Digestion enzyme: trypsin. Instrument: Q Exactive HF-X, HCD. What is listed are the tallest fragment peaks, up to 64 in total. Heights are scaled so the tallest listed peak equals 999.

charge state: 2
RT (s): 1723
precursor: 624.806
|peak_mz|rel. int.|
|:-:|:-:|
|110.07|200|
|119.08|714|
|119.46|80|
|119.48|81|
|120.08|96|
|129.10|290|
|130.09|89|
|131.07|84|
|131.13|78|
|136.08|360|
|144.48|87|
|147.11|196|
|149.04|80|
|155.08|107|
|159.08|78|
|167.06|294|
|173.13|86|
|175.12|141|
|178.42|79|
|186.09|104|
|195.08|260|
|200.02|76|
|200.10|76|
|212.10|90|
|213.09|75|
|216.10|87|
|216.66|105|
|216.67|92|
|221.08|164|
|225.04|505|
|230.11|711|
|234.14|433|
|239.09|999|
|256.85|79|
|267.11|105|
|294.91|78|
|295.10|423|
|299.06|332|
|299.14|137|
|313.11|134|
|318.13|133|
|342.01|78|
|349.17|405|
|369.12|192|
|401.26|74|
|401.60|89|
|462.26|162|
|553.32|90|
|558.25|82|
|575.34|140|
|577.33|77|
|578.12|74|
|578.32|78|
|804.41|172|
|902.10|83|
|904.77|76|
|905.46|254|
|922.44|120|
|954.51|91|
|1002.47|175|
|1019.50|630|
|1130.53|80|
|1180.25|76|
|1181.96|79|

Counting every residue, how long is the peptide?
11 residues in total.

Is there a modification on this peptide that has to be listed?
No, there is none to report.

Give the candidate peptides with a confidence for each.
#1 TQNTNDLIDSK, almost certain, 99%

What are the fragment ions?
147.11 → y1
234.14 → y2
349.17 → y3
462.26 → y4
575.34 → y5
804.41 → y7
905.46 → y8
1019.50 → y9
230.11 → b2
129.10 → y1-H2O
130.09 → y1-NH3
1002.47 → y9-NH3
1130.53 → y10-NH3
212.10 → b2-H2O
213.09 → b2-NH3

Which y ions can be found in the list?
y1, y2, y3, y4, y5, y7, y8 and y9.

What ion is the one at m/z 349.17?
m/z 349.17 represents y3, namely the last 3 residues (DSK), charge 1+.

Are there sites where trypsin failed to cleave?
No.